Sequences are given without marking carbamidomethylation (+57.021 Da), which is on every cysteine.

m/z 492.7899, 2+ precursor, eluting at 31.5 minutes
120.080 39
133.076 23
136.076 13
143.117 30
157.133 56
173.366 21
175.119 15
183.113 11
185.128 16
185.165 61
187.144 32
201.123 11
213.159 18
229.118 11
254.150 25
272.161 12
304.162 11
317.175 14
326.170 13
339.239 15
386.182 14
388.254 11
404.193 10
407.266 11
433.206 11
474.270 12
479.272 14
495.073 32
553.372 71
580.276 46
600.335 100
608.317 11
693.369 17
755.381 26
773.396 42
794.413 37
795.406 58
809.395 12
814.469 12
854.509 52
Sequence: VATLPLDQK (probable)
Elemental formula: C44H77N11O14
Calculated monoisotopic mass: 983.5651 Da
Matched intensity: 17%
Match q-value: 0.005
Protein: Major facilitator superfamily domain containing 4B5 (Mfsd4b5, E9PYY6)
Protein positions: 447-455
Observed mass: 983.565 Da
Marked peaks: [(143.117, "a2"), (254.150, "b3-H2O"), (272.161, "b3"), (600.335, "y5"), (814.469, "y7")]

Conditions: Sample organism: Mus musculus. The study asks where SUMO1 attaches to mouse cofilin-1 (CFL1). Endogenous CFL1 was immunoprecipitated from transfected Neuro-2a cells, digested and analysed by LC-MS/MS to map the SUMO-conjugation site, which is the N-terminal alpha-amino group. Only one run is deposited. Neuro-2a cells transfected (His-SUMO1 E95R or Myc-Naa60), denaturing lysis, anti-CFL1 immunoprecipitation, TFA elution, trypsin digestion; nano C18 60 min gradient on Q Exactive HF, DDA HCD, PEAKS search with QTGG remnant. Conditions of this sample: strain: Neuro-2a; material: cells; time: 24 h post transfection; medium: DMEM high glucose with 10% FBS; extract: anti-cofilin-1 immunoprecipitate, trypsin digest. Proteolysis: trypsin. Spectra were acquired on Q Exactive HF.